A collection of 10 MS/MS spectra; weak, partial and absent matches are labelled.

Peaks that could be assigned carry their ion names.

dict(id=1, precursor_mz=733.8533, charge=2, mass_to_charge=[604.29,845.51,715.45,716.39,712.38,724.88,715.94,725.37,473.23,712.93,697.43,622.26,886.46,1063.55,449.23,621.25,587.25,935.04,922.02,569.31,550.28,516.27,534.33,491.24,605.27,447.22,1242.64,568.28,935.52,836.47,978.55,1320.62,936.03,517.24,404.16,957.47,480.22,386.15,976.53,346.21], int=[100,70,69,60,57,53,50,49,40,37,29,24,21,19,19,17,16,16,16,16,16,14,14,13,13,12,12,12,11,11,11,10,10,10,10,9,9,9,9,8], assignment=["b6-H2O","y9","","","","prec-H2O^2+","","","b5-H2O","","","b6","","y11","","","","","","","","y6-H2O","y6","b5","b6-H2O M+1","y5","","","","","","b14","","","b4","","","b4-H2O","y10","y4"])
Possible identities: {"(+43.01)-AASMSMIPTSTGAAK": "good, 85%"}
Molecular formula: C59H103N17O22S2
Order not fixed by the main ion series: A1-M4, I7-T9, G12-A14

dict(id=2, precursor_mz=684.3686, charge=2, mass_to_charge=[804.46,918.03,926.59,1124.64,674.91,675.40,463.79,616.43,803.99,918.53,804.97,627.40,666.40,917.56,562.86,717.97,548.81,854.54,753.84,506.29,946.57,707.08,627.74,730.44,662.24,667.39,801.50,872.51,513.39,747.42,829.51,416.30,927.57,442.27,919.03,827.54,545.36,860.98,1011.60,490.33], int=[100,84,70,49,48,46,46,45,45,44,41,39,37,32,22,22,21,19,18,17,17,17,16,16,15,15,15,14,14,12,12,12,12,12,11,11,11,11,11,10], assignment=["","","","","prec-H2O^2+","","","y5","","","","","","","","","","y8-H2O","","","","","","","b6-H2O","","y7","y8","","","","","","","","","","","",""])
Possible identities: {"YAFLANAQLAER isolated at M+1": "speculative, 30%"}

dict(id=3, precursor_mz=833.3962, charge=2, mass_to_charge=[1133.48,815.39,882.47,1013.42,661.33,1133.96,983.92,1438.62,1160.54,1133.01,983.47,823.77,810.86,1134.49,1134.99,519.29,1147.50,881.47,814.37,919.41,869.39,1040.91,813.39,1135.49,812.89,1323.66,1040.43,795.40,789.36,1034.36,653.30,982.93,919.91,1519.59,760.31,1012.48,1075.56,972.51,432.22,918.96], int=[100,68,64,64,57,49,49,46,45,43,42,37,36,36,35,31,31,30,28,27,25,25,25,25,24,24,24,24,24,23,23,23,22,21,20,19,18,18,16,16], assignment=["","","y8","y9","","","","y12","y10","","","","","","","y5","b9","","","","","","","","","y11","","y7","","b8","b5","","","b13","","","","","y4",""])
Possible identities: {"NLDYFMSYISN(+0.98)GIK": "good, 95%"}
Molecular formula: C76H112N16O24S
Order not fixed by the main ion series: N1-L2, N11-I13

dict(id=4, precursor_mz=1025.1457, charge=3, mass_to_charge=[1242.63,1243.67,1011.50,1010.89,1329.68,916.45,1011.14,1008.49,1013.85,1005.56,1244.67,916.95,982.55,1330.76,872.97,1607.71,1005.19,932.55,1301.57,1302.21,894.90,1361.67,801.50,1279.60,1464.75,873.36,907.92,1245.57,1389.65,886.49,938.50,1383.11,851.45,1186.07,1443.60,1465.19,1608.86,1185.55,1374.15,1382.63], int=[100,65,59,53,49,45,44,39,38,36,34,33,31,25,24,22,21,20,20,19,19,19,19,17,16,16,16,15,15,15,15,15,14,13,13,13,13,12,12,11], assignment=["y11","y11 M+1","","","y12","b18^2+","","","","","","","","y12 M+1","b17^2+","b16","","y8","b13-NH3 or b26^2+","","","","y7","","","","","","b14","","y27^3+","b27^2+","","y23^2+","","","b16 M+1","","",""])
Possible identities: {"(+43.01)-SMNQSLGADRSAGAAFHSPNVMGTGIYYK": "speculative, 30%"}

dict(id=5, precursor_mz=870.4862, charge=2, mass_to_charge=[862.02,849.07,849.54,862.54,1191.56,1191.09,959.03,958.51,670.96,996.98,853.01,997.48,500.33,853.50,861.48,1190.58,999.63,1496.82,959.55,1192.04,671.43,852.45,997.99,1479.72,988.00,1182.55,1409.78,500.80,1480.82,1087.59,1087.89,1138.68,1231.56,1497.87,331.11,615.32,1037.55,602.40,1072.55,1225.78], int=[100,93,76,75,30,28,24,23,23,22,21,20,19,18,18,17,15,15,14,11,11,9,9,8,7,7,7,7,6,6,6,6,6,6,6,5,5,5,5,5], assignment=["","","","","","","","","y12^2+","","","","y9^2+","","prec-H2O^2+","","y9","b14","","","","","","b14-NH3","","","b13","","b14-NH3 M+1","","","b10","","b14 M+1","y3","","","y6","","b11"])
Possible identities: {"(+43.01)-AAVDILDRLQSALSPK": "speculative, 30%"}

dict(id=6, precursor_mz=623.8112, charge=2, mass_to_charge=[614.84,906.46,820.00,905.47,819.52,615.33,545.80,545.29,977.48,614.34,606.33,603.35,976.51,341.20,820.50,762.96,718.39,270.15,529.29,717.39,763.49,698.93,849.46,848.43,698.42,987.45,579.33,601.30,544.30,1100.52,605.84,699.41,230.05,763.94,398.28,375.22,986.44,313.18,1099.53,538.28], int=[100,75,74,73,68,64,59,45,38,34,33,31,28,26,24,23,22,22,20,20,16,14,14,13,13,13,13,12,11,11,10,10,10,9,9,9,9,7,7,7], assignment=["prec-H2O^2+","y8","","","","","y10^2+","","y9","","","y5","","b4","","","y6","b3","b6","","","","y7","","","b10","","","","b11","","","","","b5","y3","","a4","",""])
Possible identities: {"GVIAGMN(+0.98)PMDLK": "firm, 98%"}
Molecular formula: C53H91N13O17S2
Species: Acidithiobacillus caldus
Order not fixed by the main ion series: G1-V2, P8-M9

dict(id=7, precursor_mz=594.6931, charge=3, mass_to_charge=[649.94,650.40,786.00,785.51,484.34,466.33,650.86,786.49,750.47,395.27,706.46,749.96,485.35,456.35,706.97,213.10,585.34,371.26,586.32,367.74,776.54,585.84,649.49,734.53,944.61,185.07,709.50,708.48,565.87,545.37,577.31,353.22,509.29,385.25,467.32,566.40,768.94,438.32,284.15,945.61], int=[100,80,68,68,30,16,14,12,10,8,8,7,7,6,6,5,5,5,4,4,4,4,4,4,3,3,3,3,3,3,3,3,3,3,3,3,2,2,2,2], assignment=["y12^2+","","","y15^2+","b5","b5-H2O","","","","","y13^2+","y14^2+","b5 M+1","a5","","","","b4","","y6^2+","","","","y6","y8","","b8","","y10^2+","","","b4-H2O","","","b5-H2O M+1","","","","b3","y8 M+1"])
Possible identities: {"IVASLPAGQ(+0.98)PIPVLLHR": "good, 95%"}
Molecular formula: C83H140N22O21
Order not fixed by the main ion series: I1-V2, P6-A7, P10-I11, P12-R17

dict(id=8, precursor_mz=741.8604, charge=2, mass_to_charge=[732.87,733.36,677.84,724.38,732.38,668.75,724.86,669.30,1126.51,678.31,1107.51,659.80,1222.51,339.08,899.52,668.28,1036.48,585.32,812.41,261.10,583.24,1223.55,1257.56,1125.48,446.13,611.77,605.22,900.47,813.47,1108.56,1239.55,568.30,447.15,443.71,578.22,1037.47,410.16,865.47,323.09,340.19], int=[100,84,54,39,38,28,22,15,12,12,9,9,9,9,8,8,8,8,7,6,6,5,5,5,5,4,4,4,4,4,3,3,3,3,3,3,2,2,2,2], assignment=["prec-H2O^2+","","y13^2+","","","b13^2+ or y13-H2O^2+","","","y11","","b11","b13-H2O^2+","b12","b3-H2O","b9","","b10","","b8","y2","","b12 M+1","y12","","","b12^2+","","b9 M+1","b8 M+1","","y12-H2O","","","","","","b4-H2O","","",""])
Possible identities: {"KPMAGNNVSHAN(+0.98)NK": "tentative, 60%", "KPMAGN(+0.98)NVSHANNK": "speculative, 30%", "KPMAGNN(+0.98)VSHANNK": "speculative, 5%"}
Species: Acidithiobacillus caldus

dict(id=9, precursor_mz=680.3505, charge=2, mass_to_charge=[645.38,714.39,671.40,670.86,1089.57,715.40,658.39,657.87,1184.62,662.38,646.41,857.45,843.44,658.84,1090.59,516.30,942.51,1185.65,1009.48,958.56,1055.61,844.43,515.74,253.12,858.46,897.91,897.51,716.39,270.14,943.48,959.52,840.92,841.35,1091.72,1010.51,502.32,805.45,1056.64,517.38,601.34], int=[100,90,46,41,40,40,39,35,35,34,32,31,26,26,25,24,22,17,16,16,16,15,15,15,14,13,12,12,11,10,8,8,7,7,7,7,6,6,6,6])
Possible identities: not identified

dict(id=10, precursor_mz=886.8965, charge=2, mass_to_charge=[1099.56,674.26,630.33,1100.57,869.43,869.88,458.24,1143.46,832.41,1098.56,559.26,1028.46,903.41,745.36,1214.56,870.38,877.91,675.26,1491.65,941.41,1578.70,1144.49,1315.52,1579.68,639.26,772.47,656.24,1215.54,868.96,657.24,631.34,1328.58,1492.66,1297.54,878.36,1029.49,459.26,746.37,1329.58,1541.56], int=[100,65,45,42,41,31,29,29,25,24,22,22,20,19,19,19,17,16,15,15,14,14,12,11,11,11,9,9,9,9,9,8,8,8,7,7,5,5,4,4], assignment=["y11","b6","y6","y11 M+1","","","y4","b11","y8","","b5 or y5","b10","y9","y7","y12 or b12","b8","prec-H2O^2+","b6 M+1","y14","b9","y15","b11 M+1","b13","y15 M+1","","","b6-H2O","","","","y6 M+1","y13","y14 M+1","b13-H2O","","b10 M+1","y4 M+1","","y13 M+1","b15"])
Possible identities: {"GHSYNDPVASN(+0.98)ATPEGR": "firm, 99%"}
Molecular formula: C73H109N23O29
Order not fixed by the main ion series: G1-H2, N5-D6, P7-V8, A12-T13, P14-E15, G16-R17

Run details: The sample was obtained from Acidithiobacillus caldus. Part of a biomining project studying planktonic and mineral-attached (biofilm) cells of acidophilic bacteria during chalcopyrite bioleaching, alone or in combinations and inoculation orders. This dataset holds proteomes of planktonic Acidithiobacillus caldus cells. The peptides come from proteins digested with trypsin. The instrument was LTQ Orbitrap Elite. MS2 resolution: low (0.5 m/z tolerance).